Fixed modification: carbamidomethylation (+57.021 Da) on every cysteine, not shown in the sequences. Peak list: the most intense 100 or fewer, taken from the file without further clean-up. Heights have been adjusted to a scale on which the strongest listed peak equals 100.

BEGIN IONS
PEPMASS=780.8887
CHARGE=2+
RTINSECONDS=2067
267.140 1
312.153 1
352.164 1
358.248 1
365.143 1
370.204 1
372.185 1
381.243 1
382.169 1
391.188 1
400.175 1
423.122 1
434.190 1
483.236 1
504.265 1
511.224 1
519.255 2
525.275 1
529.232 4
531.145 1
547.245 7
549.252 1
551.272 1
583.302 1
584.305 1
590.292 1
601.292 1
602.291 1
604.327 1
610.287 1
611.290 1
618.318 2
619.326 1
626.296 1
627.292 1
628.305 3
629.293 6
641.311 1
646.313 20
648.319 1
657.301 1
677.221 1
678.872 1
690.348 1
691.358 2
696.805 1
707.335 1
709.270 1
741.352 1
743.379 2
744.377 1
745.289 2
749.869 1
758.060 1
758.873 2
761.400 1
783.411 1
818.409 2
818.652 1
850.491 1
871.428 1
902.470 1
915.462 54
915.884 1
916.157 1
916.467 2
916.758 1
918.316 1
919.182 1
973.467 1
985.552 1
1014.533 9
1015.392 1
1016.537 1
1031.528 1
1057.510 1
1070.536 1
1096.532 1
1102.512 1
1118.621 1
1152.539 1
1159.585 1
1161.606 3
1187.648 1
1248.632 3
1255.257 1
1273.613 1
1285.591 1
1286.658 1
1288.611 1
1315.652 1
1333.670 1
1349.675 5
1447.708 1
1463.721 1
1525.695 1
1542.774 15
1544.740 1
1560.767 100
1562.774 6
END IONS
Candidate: PNTSFVPGAWLDTR (high)
PTMs: none
Error: -6.7 ppm
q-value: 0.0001
Protein: FAD/NAD(P)-binding domain-containing protein (PDIGIT_LOCUS12401, A0A9W4UP32)
Species: Periconia digitata
Observed mass: 1559.763 Da
Fragment matches: a4 372.185, b4-H2O 382.169, y3 391.188, b4 400.175, y4 504.265, a5 519.255, int. PGAWL 525.275, b5-H2O 529.232, b5 547.245, a6 618.318, a6 13C 619.326, b6-H2O 628.305, b6-NH3 629.293, b6 646.313, y5 690.348, b7 743.379, b7 13C 744.377, y6 761.400, y7 818.409, b9 871.428, y8 915.462, y8 13C 916.467, y9 1014.533, b10 1057.510, y10 1161.606, y11 1248.632, b12 1285.591, y12 1349.675, y13 1463.721, precursor 1560.767

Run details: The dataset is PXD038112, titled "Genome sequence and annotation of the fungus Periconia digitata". Species sampled: Periconia digitata. Protease for the digest: trypsin. MS/MS acquired on timsTOF Pro.